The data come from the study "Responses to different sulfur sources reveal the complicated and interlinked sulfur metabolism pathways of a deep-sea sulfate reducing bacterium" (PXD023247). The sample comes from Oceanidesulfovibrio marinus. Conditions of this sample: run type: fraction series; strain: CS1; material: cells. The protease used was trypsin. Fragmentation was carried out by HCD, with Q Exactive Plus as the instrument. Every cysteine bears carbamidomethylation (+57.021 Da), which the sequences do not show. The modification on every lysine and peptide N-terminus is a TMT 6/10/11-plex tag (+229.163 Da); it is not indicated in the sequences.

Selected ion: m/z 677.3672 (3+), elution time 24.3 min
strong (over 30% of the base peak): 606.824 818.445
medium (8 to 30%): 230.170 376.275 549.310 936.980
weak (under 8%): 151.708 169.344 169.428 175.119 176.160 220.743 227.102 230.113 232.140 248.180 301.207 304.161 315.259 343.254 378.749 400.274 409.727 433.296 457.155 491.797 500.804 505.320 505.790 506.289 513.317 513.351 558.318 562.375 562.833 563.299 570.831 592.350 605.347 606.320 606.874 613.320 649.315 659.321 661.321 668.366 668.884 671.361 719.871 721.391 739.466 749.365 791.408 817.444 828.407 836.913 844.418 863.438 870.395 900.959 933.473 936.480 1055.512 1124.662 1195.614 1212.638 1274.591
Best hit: LGISRPEDDPESEK
Confidence: near certain, 99%
PTMs: only the fixed ones
Chemical formula: C81[13C]8H146N20[15N]2O31
Calculated mass: 2029.0733 Da
Precursor error: +3.2 ppm
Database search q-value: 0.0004
Measured neutral mass: 2029.080 Da
Fragment ions: y1 (376.275), y2 (505.320), y3 (592.350), y4 (721.391), y5 (818.445), y5++ (409.727), y6 (933.473), y9 (1274.591), y13++ (844.418), b1 (343.254), b2 (400.274), b5++ (378.749), b7++ (491.797), b8++ (549.310), b9 (1212.638), b9++ (606.824), b11++ (719.871), b5-NH3 (739.466), b9-NH3 (1195.614), a1 (315.259), precursor-H2O+++ (671.361), internal-PE (227.102), internal-PEDD (457.155), whole tag (230.170)